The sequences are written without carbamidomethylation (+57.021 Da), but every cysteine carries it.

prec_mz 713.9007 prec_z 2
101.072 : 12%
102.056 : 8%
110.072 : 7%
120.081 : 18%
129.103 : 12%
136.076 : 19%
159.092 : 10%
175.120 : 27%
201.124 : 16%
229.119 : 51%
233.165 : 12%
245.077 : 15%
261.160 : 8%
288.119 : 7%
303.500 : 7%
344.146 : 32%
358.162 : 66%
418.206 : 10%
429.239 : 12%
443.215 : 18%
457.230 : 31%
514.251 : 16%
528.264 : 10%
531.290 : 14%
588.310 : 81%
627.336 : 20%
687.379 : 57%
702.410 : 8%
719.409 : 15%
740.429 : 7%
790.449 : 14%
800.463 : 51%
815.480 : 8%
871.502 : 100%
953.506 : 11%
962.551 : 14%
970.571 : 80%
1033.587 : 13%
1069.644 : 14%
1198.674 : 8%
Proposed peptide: IDEVVALVGLQDR
Confidence in the match: 99%
Close rivals: none found
Modifications: none | Molecular formula: C62H107N17O21 | Monoisotopic mass: 1425.7827 Da | Cleavages seen: 10 of 12 | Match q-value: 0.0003 | Source protein: ABC transporter ATP-binding protein (KB449_04345, A0ABT6TBI4) | Position in protein: 115-127 | Neutral mass: 1425.787 Da
Ion assignments: 101.072 immonium Q, 102.056 immonium E, 175.120 y1, 201.124 a2, 229.119 b2, 245.077 int(DE), 344.146 int(DEV), 358.162 b3, 418.206 y3, 443.215 int(DEVV), 457.230 b4, 531.290 y4, 588.310 y5, 627.336 b6, 687.379 y6, 800.463 y7, 871.502 y8, 970.571 y9, 1069.644 y10, 1198.674 y11

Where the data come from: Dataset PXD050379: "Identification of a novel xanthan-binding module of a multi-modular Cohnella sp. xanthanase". The sample material stems from Cohnella sp. Recorded for this sample: strain: 56 VKM B-36720; genome: JAZDQE000000000; material: culture supernatant (secretome); extract: in-gel tryptic digest. Digestion was done with trypsin. Fragmentation was carried out by HCD, with Q Exactive HF as the instrument.